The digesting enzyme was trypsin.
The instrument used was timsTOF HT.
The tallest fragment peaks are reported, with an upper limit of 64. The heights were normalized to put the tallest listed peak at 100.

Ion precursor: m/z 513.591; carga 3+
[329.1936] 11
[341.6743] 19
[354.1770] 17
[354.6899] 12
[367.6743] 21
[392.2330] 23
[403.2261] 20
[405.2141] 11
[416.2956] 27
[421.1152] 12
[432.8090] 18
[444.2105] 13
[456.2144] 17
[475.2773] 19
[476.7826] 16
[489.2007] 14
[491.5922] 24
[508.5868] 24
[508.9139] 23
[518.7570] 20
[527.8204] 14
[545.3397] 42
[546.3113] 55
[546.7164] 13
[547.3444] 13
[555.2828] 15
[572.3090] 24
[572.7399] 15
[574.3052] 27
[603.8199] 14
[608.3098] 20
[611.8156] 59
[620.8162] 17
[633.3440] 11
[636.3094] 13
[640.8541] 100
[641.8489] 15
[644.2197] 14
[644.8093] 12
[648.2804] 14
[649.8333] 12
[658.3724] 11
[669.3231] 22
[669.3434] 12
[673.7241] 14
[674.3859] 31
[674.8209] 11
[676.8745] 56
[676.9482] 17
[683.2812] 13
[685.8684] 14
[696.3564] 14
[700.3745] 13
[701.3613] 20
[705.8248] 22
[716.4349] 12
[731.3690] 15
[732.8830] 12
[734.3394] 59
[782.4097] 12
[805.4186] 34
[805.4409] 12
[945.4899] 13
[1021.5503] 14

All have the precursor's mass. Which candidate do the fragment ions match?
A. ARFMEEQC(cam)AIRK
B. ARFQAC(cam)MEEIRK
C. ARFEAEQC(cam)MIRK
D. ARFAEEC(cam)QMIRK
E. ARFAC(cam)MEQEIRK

Which one? B, ARFQAC(cam)MEEIRK. A count of matched b and y ions gives 1 for A, 8 for B, 2 for C, 2 for D and 2 for E.

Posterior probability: 0.99
Assignments:
  367.6743 b6++
  416.2956 y3
  489.2007 b8-NH3++
  518.7570 y8++
  545.3397 y4
  546.3113 a5
  574.3052 b5
  674.3859 y5
  734.3394 b6
  805.4186 y6